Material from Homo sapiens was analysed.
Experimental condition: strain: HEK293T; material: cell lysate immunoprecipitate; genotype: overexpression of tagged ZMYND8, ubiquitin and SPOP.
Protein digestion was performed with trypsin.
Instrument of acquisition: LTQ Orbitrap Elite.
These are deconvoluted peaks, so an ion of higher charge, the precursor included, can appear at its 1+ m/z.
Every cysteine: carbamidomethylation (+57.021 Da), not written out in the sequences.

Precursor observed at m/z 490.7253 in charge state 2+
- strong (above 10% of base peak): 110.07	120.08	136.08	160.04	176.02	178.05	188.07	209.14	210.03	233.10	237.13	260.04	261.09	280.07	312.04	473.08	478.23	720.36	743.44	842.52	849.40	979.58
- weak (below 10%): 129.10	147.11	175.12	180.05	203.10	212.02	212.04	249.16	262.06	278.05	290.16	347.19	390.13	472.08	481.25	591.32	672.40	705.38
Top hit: MEEIMAEK, probability 99%
Precursor error: +0.6 ppm
Matched intensity: 21%
Cleavages seen: 6 of 7
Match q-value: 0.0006
From protein: Probable ATP-dependent RNA helicase DDX17 (DDX17, Q92841)
Protein positions: 410-417
Taxon: Homo sapiens
Cleavage: one end was not made by the enzyme
Order not shown by the fragments: A6-E7
Assignments: 147.11 [y_1], 347.19 [y_3], 478.23 [y_4], 591.32 [y_5], 720.36 [y_6], 849.40 [y_7], 261.09 [b_2], 390.13 [b_3], 129.10 [y_1-H2O], 233.10 [a_2]